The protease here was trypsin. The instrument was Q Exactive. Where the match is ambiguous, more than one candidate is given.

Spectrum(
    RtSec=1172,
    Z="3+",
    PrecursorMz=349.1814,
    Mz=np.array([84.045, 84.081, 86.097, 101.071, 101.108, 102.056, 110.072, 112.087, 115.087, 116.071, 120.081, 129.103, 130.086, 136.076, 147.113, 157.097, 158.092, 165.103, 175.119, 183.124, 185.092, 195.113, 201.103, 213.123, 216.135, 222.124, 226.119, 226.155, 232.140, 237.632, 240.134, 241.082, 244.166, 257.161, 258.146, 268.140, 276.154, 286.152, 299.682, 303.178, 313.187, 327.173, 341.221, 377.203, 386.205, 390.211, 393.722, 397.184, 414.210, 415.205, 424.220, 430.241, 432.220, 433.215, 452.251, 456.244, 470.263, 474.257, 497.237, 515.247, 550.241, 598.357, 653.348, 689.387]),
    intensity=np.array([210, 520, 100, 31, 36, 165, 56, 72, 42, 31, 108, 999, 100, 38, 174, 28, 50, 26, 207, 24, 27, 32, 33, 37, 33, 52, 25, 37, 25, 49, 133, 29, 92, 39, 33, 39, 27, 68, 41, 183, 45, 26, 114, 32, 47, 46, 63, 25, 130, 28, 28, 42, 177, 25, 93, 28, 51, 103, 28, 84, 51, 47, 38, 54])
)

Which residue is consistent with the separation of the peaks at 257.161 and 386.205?
Taking the difference yields 129.044, in agreement with glutamate (E), residue mass 129.043.

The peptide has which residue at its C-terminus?
Arginine, i.e. R.

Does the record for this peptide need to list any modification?
No modification to report.

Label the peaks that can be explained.
84.045: imm. E-H2O, 84.081: imm. K-NH3, 101.071: imm. Q, 101.108: a_1, 102.056: imm. E, 112.087: imm. R-NH3, 120.081: b_2-H2O 2+, 158.092: y_1-NH3, 175.119: y_1, 185.092: b_3-NH3 2+, 240.134: b_2-NH3, 257.161: b_2, 286.152: y_2-NH3, 303.178: y_2, 386.205: b_3, 414.210: y_3-H2O, 432.220: y_3, 497.237: b_4-H2O, 515.247: b_4

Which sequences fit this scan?
KQEEVEQR (0.99)

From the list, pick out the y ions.
y1, y2 and y3.

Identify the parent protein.
Protein preY, mitochondrial (EGK_15914, A0A8J8XDQ7, Macaca mulatta), residues 107 to 114.

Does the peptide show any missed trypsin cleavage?
Total missed: 1 (after K1).